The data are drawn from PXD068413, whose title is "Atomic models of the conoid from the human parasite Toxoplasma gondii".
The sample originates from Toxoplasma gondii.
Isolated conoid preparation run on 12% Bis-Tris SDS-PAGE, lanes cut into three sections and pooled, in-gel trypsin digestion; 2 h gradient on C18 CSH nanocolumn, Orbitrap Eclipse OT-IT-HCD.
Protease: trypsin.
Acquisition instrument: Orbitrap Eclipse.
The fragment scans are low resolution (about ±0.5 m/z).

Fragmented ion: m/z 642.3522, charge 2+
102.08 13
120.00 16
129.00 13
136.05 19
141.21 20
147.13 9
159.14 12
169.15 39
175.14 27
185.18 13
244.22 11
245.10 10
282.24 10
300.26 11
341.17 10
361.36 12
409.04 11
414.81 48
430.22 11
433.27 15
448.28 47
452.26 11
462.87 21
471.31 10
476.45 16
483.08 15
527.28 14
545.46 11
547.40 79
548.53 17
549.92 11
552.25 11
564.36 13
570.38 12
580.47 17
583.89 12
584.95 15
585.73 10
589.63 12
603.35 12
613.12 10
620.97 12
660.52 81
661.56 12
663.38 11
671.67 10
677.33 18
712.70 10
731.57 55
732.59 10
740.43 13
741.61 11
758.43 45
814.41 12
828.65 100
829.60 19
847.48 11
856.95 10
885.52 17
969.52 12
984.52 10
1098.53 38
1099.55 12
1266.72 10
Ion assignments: y1 (175.14) | y8 (814.41) | y9 (885.52) | y10 (984.52) | b3 (300.26) | b9 (828.65) | b2-H2O (169.15) | b3-H2O (282.24) | b5-H2O (452.26) | a2 (159.14) | y5 or b6 (527.28) | b9 iso1 (829.60)
Rank 1: SVLVAGDDALPAR, 0.99
Mods: none | Calculated monoisotopic mass: 1282.6881 Da | Backbone bonds with an ion: 5 of 12 | Protein match: Pre-mRNA polyadenylation factor Fip1 domain-containing protein (TGME49_230230, S8F031) | Species: Toxoplasma gondii | Observed mass: 1282.690 Da | Residues whose order the peaks leave open: S1-L3, G6-A9, L10-A12